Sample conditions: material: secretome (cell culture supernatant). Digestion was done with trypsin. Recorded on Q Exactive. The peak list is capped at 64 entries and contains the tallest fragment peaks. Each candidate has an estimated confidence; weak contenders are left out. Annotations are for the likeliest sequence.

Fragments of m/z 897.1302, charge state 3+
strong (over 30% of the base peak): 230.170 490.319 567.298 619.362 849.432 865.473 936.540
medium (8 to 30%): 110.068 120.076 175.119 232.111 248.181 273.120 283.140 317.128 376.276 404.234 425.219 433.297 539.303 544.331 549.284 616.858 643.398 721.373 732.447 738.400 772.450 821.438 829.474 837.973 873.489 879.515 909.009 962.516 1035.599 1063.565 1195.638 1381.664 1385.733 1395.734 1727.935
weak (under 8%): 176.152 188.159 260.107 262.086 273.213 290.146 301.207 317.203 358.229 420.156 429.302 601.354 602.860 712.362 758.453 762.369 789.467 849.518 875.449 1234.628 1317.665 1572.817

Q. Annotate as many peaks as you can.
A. tag ion at 230.170; int(C(+57.02)V-CO) at 232.111; int(C(+57.02)V) at 260.107; int(NM(+15.99)) at 262.086; int(TGN) at 273.120; int(PGQ) at 283.140; int(C(+57.02)VG) at 317.128; b1 at 317.203; y1 at 376.276; b2 at 404.234; int(TGNM(+15.99)) at 420.156; y2 at 433.297; y3 at 490.319; a3 at 539.303; b3-H2O at 549.284; b3 at 567.298; y4-H2O at 601.354; y4 at 619.362; b5 at 721.373; y5 at 732.447; a6 at 821.438; b6 at 849.432; y6 at 879.515; y7 at 936.540; b7 at 962.516; y8 at 1035.599; b8 at 1063.565; y9 at 1195.638; b10 at 1234.628; b11-CH4SO at 1317.665; b11 at 1381.664

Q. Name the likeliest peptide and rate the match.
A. (+229.16)-SSYPGQITGNM(+15.99)IC(+57.02)VGFLEGGK(+229.16) 0.99

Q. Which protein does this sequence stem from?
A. Trypsin (P00761, Sus scrofa), residues 158 to 178.

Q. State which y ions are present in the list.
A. y1, y2, y3, y4, y5, y6, y7, y8 and y9.

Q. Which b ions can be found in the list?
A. b1, b2, b3, b5, b6, b7, b8, b10 and b11.

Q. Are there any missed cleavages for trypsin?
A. Count: 0.